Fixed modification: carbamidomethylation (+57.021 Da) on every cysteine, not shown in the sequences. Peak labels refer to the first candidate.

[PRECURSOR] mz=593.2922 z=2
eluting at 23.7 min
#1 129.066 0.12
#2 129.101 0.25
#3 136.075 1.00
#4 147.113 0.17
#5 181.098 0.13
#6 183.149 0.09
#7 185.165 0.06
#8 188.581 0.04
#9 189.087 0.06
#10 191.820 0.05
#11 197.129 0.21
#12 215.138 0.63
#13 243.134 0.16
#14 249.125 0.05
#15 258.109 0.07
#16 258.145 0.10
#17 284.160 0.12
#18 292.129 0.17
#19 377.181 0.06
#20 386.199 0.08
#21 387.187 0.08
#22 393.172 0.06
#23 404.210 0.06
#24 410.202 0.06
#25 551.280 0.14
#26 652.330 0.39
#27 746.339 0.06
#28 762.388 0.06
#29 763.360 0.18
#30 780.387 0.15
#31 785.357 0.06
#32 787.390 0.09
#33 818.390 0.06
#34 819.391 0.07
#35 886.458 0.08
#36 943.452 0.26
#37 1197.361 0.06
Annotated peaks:
136.075 imm. Y
215.138 a(2)+
652.330 y(5)+
943.452 y(7)+
129.101 y(1)-H2O+
763.360 y(6)-NH3+
147.113 y(1)+
292.129 int(YQ)
243.134 b(2)+
780.387 y(6)+
551.280 y(4)+
258.145 y(2)-H2O+
386.199 y(3)-H2O+
387.187 y(3)-NH3+
258.109 int(QE)
404.210 y(3)+
377.181 int(QTF)
249.125 int(TF)
Best candidate: EIYQTFQEK
Match probability: 99%
Chemical formula: C54H80N12O18 | Calculated monoisotopic mass: 1184.5714 Da | Precursor error: -1.3 ppm | Observed mass: 1184.570 Da | Order taken from the database: E1-I2, Q7-E8

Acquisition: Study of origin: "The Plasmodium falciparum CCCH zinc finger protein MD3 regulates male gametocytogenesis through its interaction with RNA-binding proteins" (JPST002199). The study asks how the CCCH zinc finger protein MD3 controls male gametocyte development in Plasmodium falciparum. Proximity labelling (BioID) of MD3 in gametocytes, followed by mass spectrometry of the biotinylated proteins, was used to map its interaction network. Sample conditions: organism: Plasmodium falciparum. The peptides result from digestion with trypsin. Tandem mass spectra were obtained by HCD.